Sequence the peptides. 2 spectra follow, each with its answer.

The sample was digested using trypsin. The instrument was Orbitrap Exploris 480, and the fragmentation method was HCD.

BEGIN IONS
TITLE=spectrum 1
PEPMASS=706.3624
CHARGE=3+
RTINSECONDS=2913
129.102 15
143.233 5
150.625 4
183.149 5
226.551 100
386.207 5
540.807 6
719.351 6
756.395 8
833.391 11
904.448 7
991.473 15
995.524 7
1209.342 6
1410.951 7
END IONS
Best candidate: DAKEIAQVGTISANGDETIGK [very likely, 90%]
Matched peaks:
129.102: y_1-H2O
386.207: internal QVGT
719.351: y_7
756.395: b_7
833.391: y_8
904.448: y_9
991.473: y_10
995.524: b_10-H2O

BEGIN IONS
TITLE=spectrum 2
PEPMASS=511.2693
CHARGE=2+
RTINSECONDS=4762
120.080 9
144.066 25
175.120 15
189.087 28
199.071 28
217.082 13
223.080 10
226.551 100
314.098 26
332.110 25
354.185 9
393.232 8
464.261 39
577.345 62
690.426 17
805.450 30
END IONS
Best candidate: DTDILAAFR [near certain, 98%]
Matched peaks:
120.080: Imm-F
175.120: y_1
189.087: a_2
199.071: b_2-H2O
217.082: b_2
314.098: b_3-H2O
332.110: b_3
393.232: y_3
464.261: y_4
577.345: y_5
690.426: y_6
805.450: y_7